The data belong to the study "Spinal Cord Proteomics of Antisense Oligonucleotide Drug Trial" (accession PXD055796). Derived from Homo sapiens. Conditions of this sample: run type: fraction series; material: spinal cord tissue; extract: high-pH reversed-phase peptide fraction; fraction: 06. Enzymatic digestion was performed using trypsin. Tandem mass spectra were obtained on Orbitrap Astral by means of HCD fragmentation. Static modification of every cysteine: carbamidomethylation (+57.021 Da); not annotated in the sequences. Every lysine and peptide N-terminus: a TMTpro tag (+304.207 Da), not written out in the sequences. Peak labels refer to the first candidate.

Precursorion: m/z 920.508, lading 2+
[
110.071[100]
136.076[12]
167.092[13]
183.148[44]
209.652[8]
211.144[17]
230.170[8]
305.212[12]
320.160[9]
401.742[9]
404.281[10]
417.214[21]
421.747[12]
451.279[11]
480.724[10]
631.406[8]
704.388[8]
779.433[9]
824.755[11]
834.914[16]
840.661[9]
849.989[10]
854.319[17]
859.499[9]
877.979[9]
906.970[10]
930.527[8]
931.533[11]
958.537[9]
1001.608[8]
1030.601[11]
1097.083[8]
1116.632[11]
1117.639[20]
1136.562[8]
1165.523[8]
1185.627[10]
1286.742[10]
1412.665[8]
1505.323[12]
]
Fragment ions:
mz,ion
110.071,imm(H)
305.212,tag ion
320.160,y3+
404.281,b1+
417.214,y4+
631.406,b3+
859.499,b6+
930.527,b7+
1116.632,b9+
1286.742,b11+
Top candidate: VNINGGAVSLGHPIGM
Estimated confidence: high, 99%
Mods: only the fixed ones | Elemental formula: C74[13C]7H135N21[15N]2O23S | Share of listed intensity explained: 36% | Backbone bonds with an ion: 8 of 15 | Protein match: Acetyl-CoA acetyltransferase, mitochondrial (ACAT1, P24752) | Measured neutral mass: 1839.001 Da | Termini: one end was not made by the enzyme